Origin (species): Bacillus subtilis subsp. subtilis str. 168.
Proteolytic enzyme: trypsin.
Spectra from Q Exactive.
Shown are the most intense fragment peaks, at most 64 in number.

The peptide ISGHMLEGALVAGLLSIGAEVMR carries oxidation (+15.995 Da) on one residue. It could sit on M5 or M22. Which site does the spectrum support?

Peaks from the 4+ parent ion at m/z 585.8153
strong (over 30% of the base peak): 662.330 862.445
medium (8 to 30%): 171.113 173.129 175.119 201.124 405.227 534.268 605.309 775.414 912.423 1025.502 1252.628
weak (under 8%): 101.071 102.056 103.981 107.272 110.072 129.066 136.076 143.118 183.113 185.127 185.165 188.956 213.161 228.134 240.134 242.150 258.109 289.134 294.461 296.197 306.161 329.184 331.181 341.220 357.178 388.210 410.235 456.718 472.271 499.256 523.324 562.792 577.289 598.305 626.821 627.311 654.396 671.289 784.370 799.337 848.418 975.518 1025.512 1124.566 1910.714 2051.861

y6 at 662.330, y8 at 862.445 and b9 at 912.423 will fit M5 but will not fit M22. ISGHM[Oxidation]LEGALVAGLLSIGAEVMR, with M5 as the site.

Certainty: 0.99
Marked peaks: 101.071 internal-GA-CO | 102.056 imm. E | 110.072 imm. H | 129.066 internal-GA | 143.118 internal-VA-CO | 171.113 internal-VA | 173.129 a2 | 175.119 y1 | 183.113 b2-H2O | 185.127 internal-AL | 185.165 internal-LV-CO | 201.124 b2 | 213.161 internal-LV | 228.134 internal-VAG | 240.134 b3-H2O | 242.150 internal-GAL | 258.109 internal-EGA | 289.134 y2-NH3 | 306.161 y2 | 329.184 internal-SIGA | 341.220 internal-GALV | 357.178 internal-GAEV | 388.210 y7(2+) | 405.227 y3 | 456.718 b9(2+) | 534.268 y4 | 562.792 b11(2+) | 598.305 b12(2+) | 605.309 y5 | 626.821 b13(2+) | 662.330 y6 | 775.414 y7 | 784.370 b7 | 862.445 y8 | 912.423 b9 | 975.518 y9 | 1025.512 b10 | 1124.566 b11 | 1252.628 b13